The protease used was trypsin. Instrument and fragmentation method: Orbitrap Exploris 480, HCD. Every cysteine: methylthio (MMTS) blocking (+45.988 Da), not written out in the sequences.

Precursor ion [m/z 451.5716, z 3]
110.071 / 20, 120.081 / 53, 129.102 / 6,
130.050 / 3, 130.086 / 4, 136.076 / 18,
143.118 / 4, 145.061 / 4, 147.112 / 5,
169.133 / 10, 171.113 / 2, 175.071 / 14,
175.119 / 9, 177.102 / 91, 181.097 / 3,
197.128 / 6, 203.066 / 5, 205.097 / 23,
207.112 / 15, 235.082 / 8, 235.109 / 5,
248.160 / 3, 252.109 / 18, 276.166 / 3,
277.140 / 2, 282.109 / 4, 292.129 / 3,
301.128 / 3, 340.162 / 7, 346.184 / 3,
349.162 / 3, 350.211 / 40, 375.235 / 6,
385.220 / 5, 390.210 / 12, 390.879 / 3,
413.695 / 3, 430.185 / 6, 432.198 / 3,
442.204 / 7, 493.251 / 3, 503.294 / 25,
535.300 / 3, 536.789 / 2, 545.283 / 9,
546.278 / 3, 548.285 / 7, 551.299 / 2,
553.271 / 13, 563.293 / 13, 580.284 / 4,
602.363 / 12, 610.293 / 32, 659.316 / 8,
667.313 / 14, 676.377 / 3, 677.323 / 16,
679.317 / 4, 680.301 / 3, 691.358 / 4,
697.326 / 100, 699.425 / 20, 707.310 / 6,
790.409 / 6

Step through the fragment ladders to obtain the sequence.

The precursor sits at m/z 451.5716 with charge 3+, so the neutral mass is 1351.693 Da.

y series (read from the C-terminus; start 19.018, water plus a proton):
y1 147.112: +128.094 = K
y2 248.160: +101.048 = T
y3 385.220: +137.060 = H
y4 548.285: +163.065 = Y
y5 677.323: +129.038 = E
y6 790.409: +113.086 = L/I
Last y ion to whole peptide (MH+): 562.29 = a stretch that the mass alone does not identify

b series, read from the N-terminus, beginning at a proton (1.007):
b2 252.109: +251.102 = a mass that would fit H + N
b3 349.162: +97.053 = P
b5 563.293: +214.131 = a mass that would fit L/I + T
b6 676.377: +113.084 = L/I

These singly charged ions give only part of the sequence: <gap 251.102>P<gap 214.131>LEYHTK. Mass does not tell L from I, so L stands for either.

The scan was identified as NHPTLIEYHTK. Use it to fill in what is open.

- NH: calculated 251.102, observed 251.102
- TL: calculated 214.132, observed 214.131
Whole peptide: calculated 1351.688 Da, measured 1351.693.

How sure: secure, 99%
Labelled peaks: 110.071 is imm(H) | 129.102 is y1-H2O | 130.086 is y1-NH3 | 136.076 is imm(Y) | 147.112 is y1 | 235.082 is b2-NH3 | 248.160 is y2 | 252.109 is b2 | 349.162 is b3 | 385.220 is y3 | 432.198 is b4-H2O | 535.300 is a5 | 545.283 is b5-H2O | 548.285 is y4 | 551.299 is y9++ | 553.271 is b9++ | 563.293 is b5 | 659.316 is y5-H2O | 676.377 is b6 | 677.323 is y5 | 790.409 is y6